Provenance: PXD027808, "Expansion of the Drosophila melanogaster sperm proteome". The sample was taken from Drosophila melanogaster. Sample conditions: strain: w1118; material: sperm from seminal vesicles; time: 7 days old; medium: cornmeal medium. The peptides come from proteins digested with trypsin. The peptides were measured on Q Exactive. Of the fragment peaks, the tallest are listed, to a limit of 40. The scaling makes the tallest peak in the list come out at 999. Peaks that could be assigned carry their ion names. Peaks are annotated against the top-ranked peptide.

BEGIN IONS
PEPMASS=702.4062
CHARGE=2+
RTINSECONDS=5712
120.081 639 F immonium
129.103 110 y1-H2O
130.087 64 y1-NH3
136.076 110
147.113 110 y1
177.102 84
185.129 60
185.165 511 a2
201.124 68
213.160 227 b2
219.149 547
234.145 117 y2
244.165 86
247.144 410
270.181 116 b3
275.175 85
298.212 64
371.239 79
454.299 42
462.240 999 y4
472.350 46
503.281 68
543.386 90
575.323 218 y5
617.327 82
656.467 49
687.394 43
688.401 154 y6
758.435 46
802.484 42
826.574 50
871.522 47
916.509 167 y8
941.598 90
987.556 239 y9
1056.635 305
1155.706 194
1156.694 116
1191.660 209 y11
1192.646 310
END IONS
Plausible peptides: {"VLGFADLLLPMSK": 0.90}
Mods: none; Molecular formula: C66H110N14O17S; Calculated monoisotopic mass: 1402.7894 Da; Error: +6.0 ppm; Share of listed intensity explained: 55%; Bond coverage: 9 of 12; Residues whose order the peaks leave open: V1-L2, D6-L7, P10-M11
Another precursor seems to contribute: VFVDDGLIALIVK, charge 2, m/z 701.42; its peaks: b2 247.144, y4 472.350, y5 543.386, y6 656.467, y8 826.574, y9 941.598, y10 1056.635